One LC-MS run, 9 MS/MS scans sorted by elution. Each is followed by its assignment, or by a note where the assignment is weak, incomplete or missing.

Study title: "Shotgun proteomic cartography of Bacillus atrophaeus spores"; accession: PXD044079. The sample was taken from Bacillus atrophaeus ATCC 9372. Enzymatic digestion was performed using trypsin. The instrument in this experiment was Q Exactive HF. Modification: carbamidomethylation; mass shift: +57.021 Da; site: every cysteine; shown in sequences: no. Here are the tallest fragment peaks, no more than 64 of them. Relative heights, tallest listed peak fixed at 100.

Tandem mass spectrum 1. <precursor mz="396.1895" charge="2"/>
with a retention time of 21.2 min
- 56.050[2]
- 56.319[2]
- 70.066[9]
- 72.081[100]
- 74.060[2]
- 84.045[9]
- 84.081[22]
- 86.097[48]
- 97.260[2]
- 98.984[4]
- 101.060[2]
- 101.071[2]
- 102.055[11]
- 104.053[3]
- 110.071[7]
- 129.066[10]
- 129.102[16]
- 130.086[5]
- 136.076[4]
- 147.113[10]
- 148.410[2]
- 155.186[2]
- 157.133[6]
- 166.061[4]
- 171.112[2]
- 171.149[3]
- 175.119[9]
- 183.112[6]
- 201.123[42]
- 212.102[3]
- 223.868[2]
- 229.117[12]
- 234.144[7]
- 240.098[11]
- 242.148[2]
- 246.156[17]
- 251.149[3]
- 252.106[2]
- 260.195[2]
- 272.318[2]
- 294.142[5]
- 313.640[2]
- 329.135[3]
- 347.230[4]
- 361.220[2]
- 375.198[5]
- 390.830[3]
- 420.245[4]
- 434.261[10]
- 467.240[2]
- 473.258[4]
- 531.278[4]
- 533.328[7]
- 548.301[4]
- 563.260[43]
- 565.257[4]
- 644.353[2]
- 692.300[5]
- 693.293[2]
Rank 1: VEGMEAR (near certain, 99%)
Monoisotopic mass: 790.3643 Da | Explained intensity: 49% | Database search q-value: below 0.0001
Explained peaks: y1 = 175.119; y2 = 246.156; y3 = 375.198; y5 = 563.260; y6 = 692.300; b2 = 229.117; a2 = 201.123; imm V = 72.081; imm E-H2O = 84.045; imm E = 102.055; imm M = 104.053

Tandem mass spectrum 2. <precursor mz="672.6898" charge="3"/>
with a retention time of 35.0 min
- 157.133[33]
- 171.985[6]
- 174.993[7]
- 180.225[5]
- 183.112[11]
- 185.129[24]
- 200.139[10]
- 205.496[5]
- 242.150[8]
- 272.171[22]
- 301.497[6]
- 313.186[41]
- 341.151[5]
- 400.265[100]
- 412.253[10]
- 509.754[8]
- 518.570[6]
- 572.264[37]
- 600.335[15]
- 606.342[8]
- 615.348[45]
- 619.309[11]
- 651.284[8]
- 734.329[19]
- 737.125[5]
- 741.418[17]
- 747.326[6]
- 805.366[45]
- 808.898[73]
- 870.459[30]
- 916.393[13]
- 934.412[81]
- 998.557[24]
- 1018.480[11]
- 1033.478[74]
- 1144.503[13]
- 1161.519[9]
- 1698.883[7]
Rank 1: AVRETLAEKPNEYDPRK (very likely, 90%)
Monoisotopic mass: 2015.0436 Da | Explained intensity: 31% | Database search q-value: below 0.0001
Explained peaks: y3 = 400.265; y8 = 1018.480; y8^2 = 509.754; b7 = 741.418; b8 = 870.459; b9 = 998.557; b14^2 = 808.898
Likely co-fragmented peptide: ALQVEADNEQTK (2+, m/z 673.33): b2 = 185.129; b3 = 313.186; b4 = 412.253; y6 = 734.329; y7 = 805.366; y9 = 1033.478

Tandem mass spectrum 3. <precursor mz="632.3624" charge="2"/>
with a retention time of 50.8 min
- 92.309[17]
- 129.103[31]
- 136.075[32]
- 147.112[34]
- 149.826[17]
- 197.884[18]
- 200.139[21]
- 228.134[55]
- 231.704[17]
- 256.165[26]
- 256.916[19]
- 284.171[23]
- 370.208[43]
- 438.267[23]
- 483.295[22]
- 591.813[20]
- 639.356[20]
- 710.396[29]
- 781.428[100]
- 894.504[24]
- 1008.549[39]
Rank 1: AAINIAANIQHK (near certain, 99%)
Monoisotopic mass: 1262.7095 Da | Explained intensity: 74% | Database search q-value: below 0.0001
Explained peaks: y1 = 147.112; y2 = 284.171; y5 = 639.356; y6 = 710.396; y7 = 781.428; y8 = 894.504; y9 = 1008.549; b3 = 256.165; b4 = 370.208; b5 = 483.295; y1-H2O = 129.103; internal IN-CO = 200.139; internal IN = 228.134

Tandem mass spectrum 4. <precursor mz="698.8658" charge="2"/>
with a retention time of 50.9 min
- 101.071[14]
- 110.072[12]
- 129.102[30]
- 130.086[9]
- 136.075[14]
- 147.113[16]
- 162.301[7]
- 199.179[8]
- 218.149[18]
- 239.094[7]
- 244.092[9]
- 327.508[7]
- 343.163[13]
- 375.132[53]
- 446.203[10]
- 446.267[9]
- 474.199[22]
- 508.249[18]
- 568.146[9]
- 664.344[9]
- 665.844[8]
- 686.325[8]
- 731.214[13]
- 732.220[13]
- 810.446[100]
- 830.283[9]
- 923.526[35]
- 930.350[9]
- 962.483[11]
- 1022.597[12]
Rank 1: MDQVLPSSHVGVK (very likely, 90%)
Monoisotopic mass: 1395.7180 Da | Explained intensity: 69% | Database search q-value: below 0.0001
Explained peaks: y1 = 147.113; y8 = 810.446; y9 = 923.526; y10 = 1022.597; b3 = 375.132; b4 = 474.199; y1-H2O = 129.102; y1-NH3 = 130.086; a4 = 446.203; internal DQ = 244.092; internal DQV = 343.163; internal PSSHV = 508.249; imm Q = 101.071; imm H = 110.072

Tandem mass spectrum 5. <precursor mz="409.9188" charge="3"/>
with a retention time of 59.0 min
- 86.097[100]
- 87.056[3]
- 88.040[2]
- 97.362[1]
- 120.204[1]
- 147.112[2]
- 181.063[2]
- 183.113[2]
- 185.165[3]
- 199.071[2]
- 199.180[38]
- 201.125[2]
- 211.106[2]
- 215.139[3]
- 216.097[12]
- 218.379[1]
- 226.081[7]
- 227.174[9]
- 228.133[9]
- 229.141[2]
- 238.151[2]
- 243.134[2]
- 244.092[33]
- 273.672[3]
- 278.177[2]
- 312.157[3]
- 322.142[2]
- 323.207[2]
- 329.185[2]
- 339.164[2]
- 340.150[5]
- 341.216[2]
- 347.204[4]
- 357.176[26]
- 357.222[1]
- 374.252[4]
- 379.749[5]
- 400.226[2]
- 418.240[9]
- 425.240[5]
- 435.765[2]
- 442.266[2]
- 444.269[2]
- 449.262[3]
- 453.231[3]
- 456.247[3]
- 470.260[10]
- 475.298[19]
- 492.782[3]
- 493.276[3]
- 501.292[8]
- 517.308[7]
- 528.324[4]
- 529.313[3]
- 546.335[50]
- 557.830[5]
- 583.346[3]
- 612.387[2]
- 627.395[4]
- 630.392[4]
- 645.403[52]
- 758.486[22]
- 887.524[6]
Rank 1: LLNEIVATARK (near certain, 99%)
Monoisotopic mass: 1226.7347 Da | Explained intensity: 86% | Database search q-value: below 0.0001
Explained peaks: y1 = 147.112; y3 = 374.252; y4 = 475.298; y4^2 = 238.151; y5 = 546.335; y5^2 = 273.672; y6 = 645.403; y6^2 = 323.207; y7 = 758.486; y7^2 = 379.749; y8 = 887.524; y8^2 = 444.269; y9^2 = 501.292; y10^2 = 557.830; b2 = 227.174; b3 = 341.216; b4 = 470.260; b5 = 583.346; y3-NH3 = 357.222; y5-H2O = 528.324; y5-NH3 = 529.313; y6-H2O = 627.395; y9-NH3^2 = 492.782; b4-NH3 = 453.231; a2 = 199.180; a4 = 442.266; internal EI-CO = 215.139; internal NE-CO = 216.097; internal NE-H2O = 226.081; internal LN = 228.133; internal EI = 243.134; internal NE = 244.092; internal LNE-H2O = 339.164; internal LNE = 357.176; internal NEIV = 456.247; imm L/I = 86.097; imm N = 87.056

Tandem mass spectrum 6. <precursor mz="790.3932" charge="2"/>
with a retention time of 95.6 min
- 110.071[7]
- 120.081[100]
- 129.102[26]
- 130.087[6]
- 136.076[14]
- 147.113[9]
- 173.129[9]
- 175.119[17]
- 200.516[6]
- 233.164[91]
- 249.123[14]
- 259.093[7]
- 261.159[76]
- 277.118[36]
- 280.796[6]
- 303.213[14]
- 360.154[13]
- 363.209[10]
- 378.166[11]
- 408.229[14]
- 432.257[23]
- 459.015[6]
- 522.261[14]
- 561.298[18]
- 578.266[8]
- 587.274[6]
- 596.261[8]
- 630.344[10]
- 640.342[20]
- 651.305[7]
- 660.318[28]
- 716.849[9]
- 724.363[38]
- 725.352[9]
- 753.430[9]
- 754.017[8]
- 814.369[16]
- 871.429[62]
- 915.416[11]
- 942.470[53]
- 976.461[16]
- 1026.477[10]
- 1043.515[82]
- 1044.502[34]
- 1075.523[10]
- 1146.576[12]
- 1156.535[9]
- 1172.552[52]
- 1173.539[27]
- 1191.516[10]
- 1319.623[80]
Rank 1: FLFETAFYEERK (near certain, 99%)
Monoisotopic mass: 1578.7718 Da | Explained intensity: 77% | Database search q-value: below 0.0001
Explained peaks: y1 = 147.113; y2 = 303.213; y3 = 432.257; y4 = 561.298; y5 = 724.363; y6 = 871.429; y7 = 942.470; y8 = 1043.515; y8^2 = 522.261; y9 = 1172.552; y10 = 1319.623; y10^2 = 660.318; y11^2 = 716.849; b2 = 261.159; b3 = 408.229; y1-H2O = 129.102; y1-NH3 = 130.087; y8-NH3 = 1026.477; y9-NH3^2 = 578.266; y10-H2O^2 = 651.305; a2 = 233.164; internal FE-CO = 249.123; internal EE = 259.093; internal FE = 277.118; internal FET-H2O = 360.154; internal FET = 378.166; imm F = 120.081; imm Y = 136.076

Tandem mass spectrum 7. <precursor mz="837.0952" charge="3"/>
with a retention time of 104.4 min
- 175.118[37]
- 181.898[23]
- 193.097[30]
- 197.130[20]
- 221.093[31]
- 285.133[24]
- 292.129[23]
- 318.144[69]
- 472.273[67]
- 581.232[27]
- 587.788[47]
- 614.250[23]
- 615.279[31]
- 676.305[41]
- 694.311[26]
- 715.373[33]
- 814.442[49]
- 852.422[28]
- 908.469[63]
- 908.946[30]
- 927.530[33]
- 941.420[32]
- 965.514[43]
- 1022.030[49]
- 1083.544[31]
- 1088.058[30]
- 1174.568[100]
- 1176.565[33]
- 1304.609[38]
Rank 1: STFMNIITGKLEPDEGKVEWSK (toss-up, 60%)
Explained peaks: y10 = 1174.568; y10^2 = 587.788; y18^2 = 1022.030; b5 = 581.232; b6 = 694.311; b8 = 908.469; b3-H2O = 318.144; b6-H2O = 676.305

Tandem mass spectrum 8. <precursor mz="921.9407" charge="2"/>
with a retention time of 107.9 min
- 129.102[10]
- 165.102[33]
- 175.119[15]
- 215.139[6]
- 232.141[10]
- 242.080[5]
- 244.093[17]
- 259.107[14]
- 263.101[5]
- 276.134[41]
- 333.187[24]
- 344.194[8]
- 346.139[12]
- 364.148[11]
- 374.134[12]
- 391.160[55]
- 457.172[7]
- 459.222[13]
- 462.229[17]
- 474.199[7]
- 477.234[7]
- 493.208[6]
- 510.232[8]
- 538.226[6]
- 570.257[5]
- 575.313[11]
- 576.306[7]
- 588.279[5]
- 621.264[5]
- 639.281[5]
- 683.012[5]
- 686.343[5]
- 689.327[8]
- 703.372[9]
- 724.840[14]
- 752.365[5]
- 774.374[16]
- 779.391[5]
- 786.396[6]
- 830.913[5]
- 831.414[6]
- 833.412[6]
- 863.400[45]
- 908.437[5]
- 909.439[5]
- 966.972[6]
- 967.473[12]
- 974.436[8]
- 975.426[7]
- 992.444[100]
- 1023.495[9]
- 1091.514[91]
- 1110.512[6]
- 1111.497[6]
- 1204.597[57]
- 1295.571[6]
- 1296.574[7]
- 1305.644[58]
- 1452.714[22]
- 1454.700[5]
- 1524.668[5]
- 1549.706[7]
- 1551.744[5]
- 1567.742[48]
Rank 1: FQDFTLVECQLETGR (near certain, 99%)
Monoisotopic mass: 1841.8618 Da | Explained intensity: 74% | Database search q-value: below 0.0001
Explained peaks: y1 = 175.119; y2 = 232.141; y3 = 333.187; y4 = 462.229; y5 = 575.313; y6 = 703.372; y7 = 863.400; y8 = 992.444; y9 = 1091.514; y10 = 1204.597; y11 = 1305.644; y12 = 1452.714; y13 = 1567.742; b2 = 276.134; b3 = 391.160; b4 = 538.226; b5 = 639.281; b6 = 752.365; y6-NH3 = 686.343; y8-H2O = 974.436; y8-NH3 = 975.426; b2-NH3 = 259.107; b3-NH3 = 374.134; b5-H2O = 621.264; b7-H2O = 833.412; a4 = 510.232; internal TL = 215.139; internal QD = 244.093; internal DF = 263.101; internal DFT-H2O = 346.139; internal DFT = 364.148; internal DFTL = 477.234

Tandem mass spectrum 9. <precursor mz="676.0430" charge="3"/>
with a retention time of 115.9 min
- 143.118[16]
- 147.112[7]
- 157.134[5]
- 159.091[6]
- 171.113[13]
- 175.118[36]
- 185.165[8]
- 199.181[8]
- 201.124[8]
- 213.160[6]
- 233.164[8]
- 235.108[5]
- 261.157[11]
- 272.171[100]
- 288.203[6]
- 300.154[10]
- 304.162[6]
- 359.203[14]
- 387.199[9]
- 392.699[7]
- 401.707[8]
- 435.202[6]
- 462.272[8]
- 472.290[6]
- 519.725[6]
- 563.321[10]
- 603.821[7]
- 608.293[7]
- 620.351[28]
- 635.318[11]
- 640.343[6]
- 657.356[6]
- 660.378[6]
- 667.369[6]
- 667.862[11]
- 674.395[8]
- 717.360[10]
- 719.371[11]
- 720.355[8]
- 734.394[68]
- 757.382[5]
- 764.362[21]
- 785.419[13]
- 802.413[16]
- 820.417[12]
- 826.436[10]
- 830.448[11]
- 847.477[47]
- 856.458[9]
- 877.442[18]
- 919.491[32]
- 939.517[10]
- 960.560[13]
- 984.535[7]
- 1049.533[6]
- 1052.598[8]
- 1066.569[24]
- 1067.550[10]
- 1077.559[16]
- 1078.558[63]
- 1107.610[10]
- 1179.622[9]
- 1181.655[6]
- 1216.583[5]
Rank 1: KENTFVTVFLLNGFQLR (near certain, 99%)
Monoisotopic mass: 2025.1047 Da | Explained intensity: 33% | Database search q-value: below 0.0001
Explained peaks: y1 = 175.118; y2 = 288.203; y5 = 620.351; y6 = 734.394; y7 = 847.477; y8 = 960.560; b6 = 719.371; b7 = 820.417; b8 = 919.491; y6-NH3 = 717.360; y7-NH3 = 830.448; b7-H2O = 802.413; b7-H2O^2 = 401.707; b9-NH3 = 1049.533